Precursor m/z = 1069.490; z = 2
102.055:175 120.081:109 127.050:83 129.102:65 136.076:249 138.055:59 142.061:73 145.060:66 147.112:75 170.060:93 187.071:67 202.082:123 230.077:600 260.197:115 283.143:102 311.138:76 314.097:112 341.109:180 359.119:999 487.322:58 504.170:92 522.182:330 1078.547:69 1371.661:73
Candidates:
* [Carbamyl]-EGEYFVEYDGGNTFNILK - 40%
Precursor neutral mass: 2136.965 Da
Fragment ions:
Imm-E	102.06
Imm-F	120.08
y1-H2O	129.10
Imm-Y	136.08
a1	145.06
y1	147.11
int GE	187.07
a2	202.08
b2	230.08
y2	260.20
int YF-CO	283.14
int YF	311.14
b3-H2O	341.11
b3	359.12
y4	487.32
b4-H2O	504.17
b4	522.18
y10	1078.55

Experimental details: Species: Rattus norvegicus. Experimental condition: method: nanoLC-MS/MS, data-dependent acquisition, label-free. Peptides were produced with trypsin as the protease.